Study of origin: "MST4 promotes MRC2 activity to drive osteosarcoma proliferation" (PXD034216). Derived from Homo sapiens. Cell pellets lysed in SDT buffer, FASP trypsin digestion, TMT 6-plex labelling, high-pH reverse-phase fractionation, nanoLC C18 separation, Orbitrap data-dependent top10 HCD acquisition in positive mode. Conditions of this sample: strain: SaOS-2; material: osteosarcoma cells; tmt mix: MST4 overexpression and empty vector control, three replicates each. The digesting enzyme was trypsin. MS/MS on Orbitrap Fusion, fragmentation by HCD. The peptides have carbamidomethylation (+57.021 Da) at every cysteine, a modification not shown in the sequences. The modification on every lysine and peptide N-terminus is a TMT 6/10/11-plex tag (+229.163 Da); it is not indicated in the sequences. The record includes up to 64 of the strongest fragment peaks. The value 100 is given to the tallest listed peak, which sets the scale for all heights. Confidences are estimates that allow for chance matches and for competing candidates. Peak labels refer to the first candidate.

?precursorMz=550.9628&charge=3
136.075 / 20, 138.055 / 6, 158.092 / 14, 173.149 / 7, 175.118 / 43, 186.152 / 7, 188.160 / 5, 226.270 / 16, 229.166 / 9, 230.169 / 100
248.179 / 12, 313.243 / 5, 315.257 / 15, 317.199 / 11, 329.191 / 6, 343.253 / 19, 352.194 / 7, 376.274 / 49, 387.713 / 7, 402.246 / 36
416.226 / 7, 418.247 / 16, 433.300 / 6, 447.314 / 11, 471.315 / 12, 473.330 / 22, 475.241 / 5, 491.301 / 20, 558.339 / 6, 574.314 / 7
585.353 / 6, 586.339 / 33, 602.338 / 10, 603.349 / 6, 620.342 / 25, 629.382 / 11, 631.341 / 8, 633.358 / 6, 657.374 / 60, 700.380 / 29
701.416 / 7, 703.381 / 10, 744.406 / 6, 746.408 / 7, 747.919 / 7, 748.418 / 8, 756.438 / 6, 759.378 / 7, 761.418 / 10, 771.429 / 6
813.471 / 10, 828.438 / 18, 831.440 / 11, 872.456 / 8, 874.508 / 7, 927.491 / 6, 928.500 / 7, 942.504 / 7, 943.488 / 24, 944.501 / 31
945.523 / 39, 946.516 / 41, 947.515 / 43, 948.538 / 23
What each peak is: y1 376.27; y2 491.30; y3 620.34; b1 317.20; b2 418.25; b4 586.34; b5 657.37; b6 756.44; b7 813.47; y3-18 602.34; y4-64 703.38; y6-64 831.44; a4 558.34; a5 629.38; intact tag 230.17
Possible peptides:
1. STPAAVGAM[+15.9949]EDK (almost certain, 99%)
Mods: oxidation on M9; Molecular formula: C64[13C]8H121N15[15N]2O24S; Monoisotopic mass: 1649.8700 Da; Error: -2.1 ppm; Explained intensity: 36%; Bonds covered: 9 of 11; Protein match: Testin (TES, Q9UGI8); Residues: 214-225; Neutral mass: 1649.867 Da